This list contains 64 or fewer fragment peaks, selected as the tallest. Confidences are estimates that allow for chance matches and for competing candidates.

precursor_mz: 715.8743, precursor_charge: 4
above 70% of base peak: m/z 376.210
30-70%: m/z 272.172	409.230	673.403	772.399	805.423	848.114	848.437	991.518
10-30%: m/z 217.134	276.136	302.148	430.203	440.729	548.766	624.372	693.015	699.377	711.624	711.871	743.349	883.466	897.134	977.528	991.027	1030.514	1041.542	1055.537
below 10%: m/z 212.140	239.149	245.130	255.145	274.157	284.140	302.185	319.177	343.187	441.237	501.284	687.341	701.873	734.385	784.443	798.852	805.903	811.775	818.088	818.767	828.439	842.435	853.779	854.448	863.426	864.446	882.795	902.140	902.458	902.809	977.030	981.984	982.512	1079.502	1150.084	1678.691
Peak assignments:
272.172: y2
409.230: y3
376.210: y5^2
440.729: y6^2
548.766: y8^2
743.349: y11^2
693.015: y16^3
853.779: y20^3
902.809: y21^3
302.148: b3
430.203: b4
784.443: b7
624.372: b11^2
991.027: b17^2
1055.537: b18^2
818.088: b20^3
255.145: y2-NH3
734.385: y5-NH3
863.426: y6-NH3
1079.502: y8-NH3
798.852: y12-NH3^2
981.984: y15-NH3^2
1030.514: y16-NH3^2
284.140: b3-H2O
982.512: b17-NH3^2
274.157: a3
711.624: parent-NH3^4
217.134: internal PF-CO
245.130: internal PF
276.136: internal FQ
343.187: internal WR
711.871: parent-NH3^4 13C
First choice: GPFQVVRPPLRQPYESEEWRHPR
Posterior probability: 99%
PTMs: none | Molecular formula: C130H194N40O34 | Precursor mass error: -0.0 ppm | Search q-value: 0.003 | Precursor neutral mass: 2859.468 Da | Order not fixed by the main ion series: G1-P2, V5-R7, P8-R11, P13-E15, S16-E17, W19-R20, P22-R23

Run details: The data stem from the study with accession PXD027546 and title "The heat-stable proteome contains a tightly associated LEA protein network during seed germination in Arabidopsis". Derived from Arabidopsis thaliana. Sample conditions: strain: Col-0; genotype: wild type; extract: heat-stable protein fraction. Enzymatic digestion was performed using trypsin. Spectra were acquired by HCD fragmentation; the instrument was Q Exactive HF.